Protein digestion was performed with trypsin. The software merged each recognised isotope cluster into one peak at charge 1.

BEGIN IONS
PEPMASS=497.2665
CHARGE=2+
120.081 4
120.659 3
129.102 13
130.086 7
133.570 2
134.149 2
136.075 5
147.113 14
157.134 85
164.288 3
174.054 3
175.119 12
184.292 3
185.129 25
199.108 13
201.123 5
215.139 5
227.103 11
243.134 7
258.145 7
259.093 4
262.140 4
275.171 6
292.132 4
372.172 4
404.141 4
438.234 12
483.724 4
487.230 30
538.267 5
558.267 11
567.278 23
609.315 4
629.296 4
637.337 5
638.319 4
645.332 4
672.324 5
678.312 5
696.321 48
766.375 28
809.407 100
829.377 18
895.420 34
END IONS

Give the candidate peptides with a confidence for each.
{"AIIEEYQK": "99%"}

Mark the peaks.
129.102,y1-H2O
130.086,y1-NH3
136.075,imm Y
147.113,y1
157.134,a2
185.129,b2
215.139,int(IE-CO)
243.134,int(IE)
258.145,y2-NH3
259.093,int(EE)
275.171,y2
292.132,int(YQ)
438.234,y3
567.278,y4
678.312,y5-H2O
696.321,y5
809.407,y6

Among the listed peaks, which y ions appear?
y1, y2, y3, y4, y5 and y6.

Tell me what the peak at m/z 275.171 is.
At m/z 275.171: y2, corresponding to the last 2 residues (QK), charge 1+.

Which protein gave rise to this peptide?
Pre-mRNA-splicing factor SLU7 (LOC118276427, A0A2H1WRM1, Spodoptera frugiperda), residues 180 to 187; it is shared, with other genes numbering 1.